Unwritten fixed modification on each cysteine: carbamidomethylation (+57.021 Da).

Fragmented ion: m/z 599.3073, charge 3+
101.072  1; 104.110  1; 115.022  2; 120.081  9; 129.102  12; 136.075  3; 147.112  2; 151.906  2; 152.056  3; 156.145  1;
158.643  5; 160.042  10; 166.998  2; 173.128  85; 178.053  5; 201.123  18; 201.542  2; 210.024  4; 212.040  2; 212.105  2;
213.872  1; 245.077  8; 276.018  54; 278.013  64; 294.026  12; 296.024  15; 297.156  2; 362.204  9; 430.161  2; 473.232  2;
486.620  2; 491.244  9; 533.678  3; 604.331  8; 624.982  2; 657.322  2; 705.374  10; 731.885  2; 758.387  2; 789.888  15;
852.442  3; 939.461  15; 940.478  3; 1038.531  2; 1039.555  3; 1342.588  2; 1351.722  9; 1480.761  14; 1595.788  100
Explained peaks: y15 = 1595.788, a2 = 173.128, b2 = 201.123, y9 = 939.461, b15++ = 789.888, y14 = 1480.761, y1-H2O = 129.102, y7 = 705.374, immonium F = 120.081, y5 = 491.244, y13 = 1351.722, y4 = 362.204, int(DE) = 245.077, y6 = 604.331, y8 = 852.442, y10 = 1038.531, y14-H2O++ = 731.885, y1 = 147.112, y5-H2O = 473.232, immonium Q = 101.072
Matches: {"SLDEGQKVSFTIESGAK": "very high"}
PTMs: none
Monoisotopic mass: 1794.9000 Da
Intensity explained: 61%
Backbone bonds with an ion: 12 of 16
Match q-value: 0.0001
Species: Escherichia coli
Stretches of unproven order: S1-L2, G5-K7, S14-G15

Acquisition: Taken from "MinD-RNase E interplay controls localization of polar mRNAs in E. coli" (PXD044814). The sample was obtained from Escherichia coli. The proteins had been digested by trypsin. Mass spectrometer used: Q Exactive Plus. The software merged each recognised isotope cluster into one peak at charge 1.